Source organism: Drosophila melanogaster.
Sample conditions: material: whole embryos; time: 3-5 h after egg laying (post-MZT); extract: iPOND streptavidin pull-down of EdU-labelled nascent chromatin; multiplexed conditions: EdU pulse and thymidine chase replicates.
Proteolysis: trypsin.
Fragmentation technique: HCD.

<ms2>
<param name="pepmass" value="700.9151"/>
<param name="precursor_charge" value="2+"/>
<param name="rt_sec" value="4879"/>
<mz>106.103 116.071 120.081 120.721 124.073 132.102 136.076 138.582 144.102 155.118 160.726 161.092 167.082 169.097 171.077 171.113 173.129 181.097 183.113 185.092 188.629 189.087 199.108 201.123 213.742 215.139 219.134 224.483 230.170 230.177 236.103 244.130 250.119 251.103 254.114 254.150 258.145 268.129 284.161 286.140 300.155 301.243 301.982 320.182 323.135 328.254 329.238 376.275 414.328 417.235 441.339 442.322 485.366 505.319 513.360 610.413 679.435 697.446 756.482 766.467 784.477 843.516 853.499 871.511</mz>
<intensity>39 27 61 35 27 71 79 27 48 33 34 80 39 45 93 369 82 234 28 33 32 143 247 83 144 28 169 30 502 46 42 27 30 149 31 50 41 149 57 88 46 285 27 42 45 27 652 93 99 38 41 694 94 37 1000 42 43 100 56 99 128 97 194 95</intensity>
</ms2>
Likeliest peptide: (+229.16)-VIAPSSSLPTSL (99%)
Modifications: a TMT 6/10/11-plex tag on the N-terminus
Chemical formula: C60[13C]4H110N13[15N]O20
Theoretical neutral mass: 1399.8125 Da
Error: +2.2 ppm
Intensity explained: 80%
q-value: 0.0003
Protein's organism: Homo sapiens
Observed mass: 1399.816 Da
Order taken from the database: none
Peak annotations: 132.10 y(1), 161.09 internal-TS-CO, 167.08 internal-PS-H2O, 169.10 internal-AP, 171.08 internal-TS-H2O, 171.11 internal-PT-CO, 181.10 internal-PT-H2O, 185.09 internal-PS, 189.09 internal-TS, 199.11 internal-PT, 201.12 y(2)-H2O, 219.13 y(2), 230.17 intact tag, 268.13 internal-PTS-H2O, 286.14 internal-PTS, 301.24 a(1), 320.18 y(3), 329.24 b(1), 414.33 a(2), 417.24 y(4), 442.32 b(2), 485.37 a(3), 513.36 b(3), 610.41 b(4), 679.44 b(5)-H2O, 697.45 b(5), 756.48 a(6), 766.47 b(6)-H2O, 784.48 b(6), 843.52 a(7), 853.50 b(7)-H2O, 871.51 b(7)